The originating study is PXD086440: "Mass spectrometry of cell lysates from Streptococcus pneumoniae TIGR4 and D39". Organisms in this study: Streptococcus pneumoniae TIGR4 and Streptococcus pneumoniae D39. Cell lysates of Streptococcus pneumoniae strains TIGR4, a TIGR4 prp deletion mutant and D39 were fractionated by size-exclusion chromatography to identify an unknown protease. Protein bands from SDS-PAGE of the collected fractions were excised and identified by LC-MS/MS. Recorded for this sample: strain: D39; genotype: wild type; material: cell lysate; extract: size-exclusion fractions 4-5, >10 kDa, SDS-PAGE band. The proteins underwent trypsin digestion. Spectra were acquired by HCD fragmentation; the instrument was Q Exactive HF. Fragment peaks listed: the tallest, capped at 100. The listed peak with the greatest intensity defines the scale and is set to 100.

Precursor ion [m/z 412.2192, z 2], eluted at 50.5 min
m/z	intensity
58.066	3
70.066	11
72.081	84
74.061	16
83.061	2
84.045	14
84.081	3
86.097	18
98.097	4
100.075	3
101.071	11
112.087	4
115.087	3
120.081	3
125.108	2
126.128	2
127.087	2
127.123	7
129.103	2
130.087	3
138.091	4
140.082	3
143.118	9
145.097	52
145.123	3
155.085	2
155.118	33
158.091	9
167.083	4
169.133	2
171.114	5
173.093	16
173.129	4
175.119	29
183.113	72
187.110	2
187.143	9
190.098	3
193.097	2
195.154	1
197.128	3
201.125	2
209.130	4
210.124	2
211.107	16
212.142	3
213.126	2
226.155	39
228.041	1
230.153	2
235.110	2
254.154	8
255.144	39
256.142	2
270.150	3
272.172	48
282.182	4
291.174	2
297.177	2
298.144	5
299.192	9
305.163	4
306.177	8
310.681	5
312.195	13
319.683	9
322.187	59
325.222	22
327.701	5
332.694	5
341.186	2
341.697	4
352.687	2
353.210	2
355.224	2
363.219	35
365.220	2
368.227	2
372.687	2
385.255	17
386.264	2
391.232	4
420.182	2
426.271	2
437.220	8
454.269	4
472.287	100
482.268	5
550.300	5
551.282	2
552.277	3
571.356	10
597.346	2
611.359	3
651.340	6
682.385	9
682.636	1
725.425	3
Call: TATLDFR [98%]
Elemental formula: C36H58N10O12; Share of listed intensity explained: 22%; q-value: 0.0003; Source protein: Probable dihydroorotate dehydrogenase A (fumarate) (pyrDA, Q9X9S0); Residues: 46-52; Observed mass: 822.424 Da; Stretches of unproven order: T1-A2
Annotation: 74.061 = a1 | 86.097 = Imm-L/I | 112.087 = Imm-R-NH3 | 120.081 = Imm-F | 145.097 = a2 | 158.091 = y1-NH3 | 173.093 = b2 | 175.119 = y1 | 305.163 = y2-NH3 | 322.187 = y2 | 352.687 = y6-H2O^2 | 420.182 = y3-NH3 | 437.220 = y3 | 550.300 = y4 | 651.340 = y5